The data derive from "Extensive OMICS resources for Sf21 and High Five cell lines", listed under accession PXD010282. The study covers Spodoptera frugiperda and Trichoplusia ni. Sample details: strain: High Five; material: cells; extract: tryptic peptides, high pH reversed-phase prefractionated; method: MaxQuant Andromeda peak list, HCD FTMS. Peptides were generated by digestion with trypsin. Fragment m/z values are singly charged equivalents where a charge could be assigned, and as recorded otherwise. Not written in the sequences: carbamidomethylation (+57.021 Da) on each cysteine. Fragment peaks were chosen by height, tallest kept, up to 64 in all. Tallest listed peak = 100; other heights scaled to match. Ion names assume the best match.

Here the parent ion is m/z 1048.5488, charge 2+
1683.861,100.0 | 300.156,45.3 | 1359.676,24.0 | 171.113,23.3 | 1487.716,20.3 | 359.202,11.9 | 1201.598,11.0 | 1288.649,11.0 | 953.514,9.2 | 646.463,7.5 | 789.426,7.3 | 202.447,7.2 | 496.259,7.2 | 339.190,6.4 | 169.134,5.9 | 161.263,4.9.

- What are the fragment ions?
  359.202 y3 | 496.259 y4 | 953.514 y8 | 1201.598 y10 | 1288.649 y11 | 1359.676 y12 | 1487.716 y13 | 1683.861 y15 | 171.113 b2 | 300.156 b3

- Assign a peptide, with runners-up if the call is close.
  VAEIPVQASTFTVAWHPSR (firm, 99%)

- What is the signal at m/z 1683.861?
  m/z 1683.861 = y15; the last 15 residues (PVQASTFTVAWHPSR), charge 1+.

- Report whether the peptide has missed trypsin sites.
  Zero.